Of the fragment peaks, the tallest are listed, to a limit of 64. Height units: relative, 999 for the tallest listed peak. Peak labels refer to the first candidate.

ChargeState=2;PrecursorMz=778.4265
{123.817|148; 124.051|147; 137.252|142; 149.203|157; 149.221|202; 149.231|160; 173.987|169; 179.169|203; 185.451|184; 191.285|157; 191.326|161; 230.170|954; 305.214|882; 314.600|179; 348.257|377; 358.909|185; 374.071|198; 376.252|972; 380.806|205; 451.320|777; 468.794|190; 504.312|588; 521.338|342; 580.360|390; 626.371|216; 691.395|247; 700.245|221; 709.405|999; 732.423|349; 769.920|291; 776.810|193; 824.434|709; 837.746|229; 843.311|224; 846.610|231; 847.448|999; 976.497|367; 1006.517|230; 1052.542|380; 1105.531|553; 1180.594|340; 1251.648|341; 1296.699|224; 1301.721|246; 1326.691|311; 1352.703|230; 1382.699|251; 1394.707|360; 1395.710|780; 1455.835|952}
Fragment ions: {"y1": 451.32, "y2": 580.36, "y3": 709.41, "y4": 824.43, "y5": 1052.54, "y6": 1180.59, "b1": 376.25, "b2": 504.31, "b3": 732.42, "b4": 847.45, "b5": 976.50, "b6": 1105.53, "y3-18": 691.40, "a1": 348.26, "precursor-17^2": 769.92, "whole tag": 305.21}
Proposed sequence: (tmtpro)-AQK(succ)DEEK(tmtpro)
Assignment confidence: 0.90
Calculated mass: 1554.8386 Da
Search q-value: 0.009
Organism: Mus musculus
Measured neutral mass: 1554.838 Da

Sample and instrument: The biological material was derived from Mus musculus. Recorded for this sample: strain: C57BL/6J; genotype: wild type; mixed in run: ages 6, 15, 24 and 30 months. The digest was prepared with trypsin. Spectrometer: Orbitrap Fusion Lumos.